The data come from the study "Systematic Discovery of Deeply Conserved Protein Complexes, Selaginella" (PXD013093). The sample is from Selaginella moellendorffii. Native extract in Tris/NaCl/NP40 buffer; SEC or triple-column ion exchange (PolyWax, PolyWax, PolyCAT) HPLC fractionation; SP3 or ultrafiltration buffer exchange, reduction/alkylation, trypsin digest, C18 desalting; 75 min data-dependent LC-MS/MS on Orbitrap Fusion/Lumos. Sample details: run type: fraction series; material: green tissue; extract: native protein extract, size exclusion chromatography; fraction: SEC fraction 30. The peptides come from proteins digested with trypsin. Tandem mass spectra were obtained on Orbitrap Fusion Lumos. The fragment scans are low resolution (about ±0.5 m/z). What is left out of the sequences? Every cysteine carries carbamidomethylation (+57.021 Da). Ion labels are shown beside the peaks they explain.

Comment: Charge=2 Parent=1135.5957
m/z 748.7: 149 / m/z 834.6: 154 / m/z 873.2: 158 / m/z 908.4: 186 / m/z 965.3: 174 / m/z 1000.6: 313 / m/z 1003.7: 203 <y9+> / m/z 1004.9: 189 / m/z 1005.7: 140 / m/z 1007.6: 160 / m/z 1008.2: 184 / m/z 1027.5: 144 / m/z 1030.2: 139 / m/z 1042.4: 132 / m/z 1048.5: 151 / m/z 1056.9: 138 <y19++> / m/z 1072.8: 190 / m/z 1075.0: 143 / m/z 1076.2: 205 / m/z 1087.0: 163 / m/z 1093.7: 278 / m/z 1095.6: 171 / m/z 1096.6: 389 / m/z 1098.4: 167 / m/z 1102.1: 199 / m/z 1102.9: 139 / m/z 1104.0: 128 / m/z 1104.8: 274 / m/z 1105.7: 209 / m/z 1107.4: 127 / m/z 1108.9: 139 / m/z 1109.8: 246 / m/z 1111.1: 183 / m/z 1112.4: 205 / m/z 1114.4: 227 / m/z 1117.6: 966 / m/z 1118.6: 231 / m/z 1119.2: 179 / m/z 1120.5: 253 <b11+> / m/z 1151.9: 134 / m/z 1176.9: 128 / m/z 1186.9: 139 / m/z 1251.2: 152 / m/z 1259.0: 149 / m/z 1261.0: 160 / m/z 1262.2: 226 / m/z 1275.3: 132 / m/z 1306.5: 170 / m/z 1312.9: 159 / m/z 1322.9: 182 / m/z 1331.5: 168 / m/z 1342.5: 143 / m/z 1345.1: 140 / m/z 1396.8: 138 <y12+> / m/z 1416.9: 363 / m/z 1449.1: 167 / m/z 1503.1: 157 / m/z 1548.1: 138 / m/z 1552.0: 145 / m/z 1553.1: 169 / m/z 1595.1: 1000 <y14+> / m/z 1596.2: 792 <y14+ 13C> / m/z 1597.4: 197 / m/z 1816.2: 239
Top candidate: ASIALGYPTFVFVRPSSSQDK
ID confidence: 90%
Modified residues: none
Molecular formula: C104H160N26O31
Monoisotopic mass: 2269.1743 Da
Precursor error: +1.1 ppm
Matched intensity: 18%
Bonds covered: 5 of 20
Organism: Selaginella moellendorffii